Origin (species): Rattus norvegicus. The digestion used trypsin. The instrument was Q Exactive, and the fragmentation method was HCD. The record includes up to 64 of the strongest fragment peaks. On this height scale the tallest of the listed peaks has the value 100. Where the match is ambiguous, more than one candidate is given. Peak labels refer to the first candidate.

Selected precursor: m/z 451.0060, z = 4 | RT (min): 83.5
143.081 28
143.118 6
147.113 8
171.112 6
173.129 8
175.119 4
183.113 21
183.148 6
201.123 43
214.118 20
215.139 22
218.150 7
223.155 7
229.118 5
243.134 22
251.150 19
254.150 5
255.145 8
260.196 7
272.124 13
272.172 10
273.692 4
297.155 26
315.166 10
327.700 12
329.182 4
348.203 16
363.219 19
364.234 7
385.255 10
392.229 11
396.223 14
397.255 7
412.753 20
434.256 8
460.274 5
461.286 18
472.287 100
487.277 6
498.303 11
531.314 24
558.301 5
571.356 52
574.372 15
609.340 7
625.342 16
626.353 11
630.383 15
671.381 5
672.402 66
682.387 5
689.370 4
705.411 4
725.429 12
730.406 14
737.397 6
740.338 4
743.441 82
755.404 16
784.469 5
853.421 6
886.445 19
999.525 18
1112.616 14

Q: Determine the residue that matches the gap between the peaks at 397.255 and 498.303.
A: The difference is 101.048, which corresponds to threonine (T), residue mass 101.048.

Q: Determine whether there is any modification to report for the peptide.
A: The answer is no.

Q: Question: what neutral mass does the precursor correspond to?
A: Using (m/z − 1.00728) × 4, the mass is 1799.995 Da.

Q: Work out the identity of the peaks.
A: y1 147.113; a2 215.139; b2 243.134; y2 260.196; int PLH 348.203; int LHL 364.234; y3 397.255; int PLHL 461.286; y12^3+ 487.277; y4 498.303; int PLHLL 574.372; y5-17 609.340; y10^2+ 625.342; y5 626.353; b6-18 671.381; int PLHLLM 705.411; y12^2+ 730.406; y6-18 737.397; y6 755.404; b7-18 784.469; y7 886.445; y8 999.525; y9 1112.616

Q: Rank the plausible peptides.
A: IEVPLHLLMEQTHLK
Match probability: 99%
Alternative assignments: none

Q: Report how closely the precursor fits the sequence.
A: The error is -1.0 ppm, given a calculated m/z of 451.0065.

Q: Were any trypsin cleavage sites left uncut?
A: There are none.